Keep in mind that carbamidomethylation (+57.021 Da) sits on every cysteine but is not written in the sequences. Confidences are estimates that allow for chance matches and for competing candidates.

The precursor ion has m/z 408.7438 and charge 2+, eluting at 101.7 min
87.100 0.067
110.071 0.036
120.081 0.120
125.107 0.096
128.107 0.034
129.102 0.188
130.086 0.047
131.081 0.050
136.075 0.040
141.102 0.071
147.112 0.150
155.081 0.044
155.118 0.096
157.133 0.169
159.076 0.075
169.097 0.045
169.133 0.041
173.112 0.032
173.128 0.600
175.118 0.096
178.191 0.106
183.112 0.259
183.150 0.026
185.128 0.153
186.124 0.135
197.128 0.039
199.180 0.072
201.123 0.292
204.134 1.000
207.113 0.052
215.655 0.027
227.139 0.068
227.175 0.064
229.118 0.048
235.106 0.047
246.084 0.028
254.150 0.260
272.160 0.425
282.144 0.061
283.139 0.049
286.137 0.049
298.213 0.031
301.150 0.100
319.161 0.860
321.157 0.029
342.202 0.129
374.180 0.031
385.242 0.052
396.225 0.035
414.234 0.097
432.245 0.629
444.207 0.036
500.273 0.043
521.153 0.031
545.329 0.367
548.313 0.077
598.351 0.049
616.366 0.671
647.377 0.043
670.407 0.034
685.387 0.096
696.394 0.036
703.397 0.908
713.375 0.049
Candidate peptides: {"LSALLDGK": "70%", "LSALIDGK": "25%"}
The sequence fits with Ile and with Leu.
Measured neutral mass: 815.473 Da
Ions assigned (best match):
204.13  y2
703.40  y7
319.16  y3
616.37  y6
432.25  y4
173.13  a2
272.16  b3
545.33  y5
201.12  b2
254.15  b3-H2O
183.11  b2-H2O
129.10  y1-H2O
157.13  int. AL-CO
185.13  int. AL
147.11  y1
186.12  y2-H2O
342.20  int. LLD
301.15  y3-H2O
414.23  y4-H2O
685.39  y7-H2O
159.08  int. SA
199.18  int. LL-CO
227.18  int. LL
385.24  b4
131.08  int. SA-CO
598.35  y6-H2O
286.14  int. LDG
229.12  int. LD
130.09  y1-NH3
298.21  int. ALL

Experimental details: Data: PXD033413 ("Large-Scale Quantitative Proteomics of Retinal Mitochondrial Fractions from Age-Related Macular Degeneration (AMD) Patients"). Sample: Homo sapiens. Experimental condition: material: retinal pigment epithelium, organelle-enriched fraction; clinical group: early AMD (Minnesota Grading System stage 2). Proteolysis: trypsin. Instrument used: Orbitrap Fusion Lumos.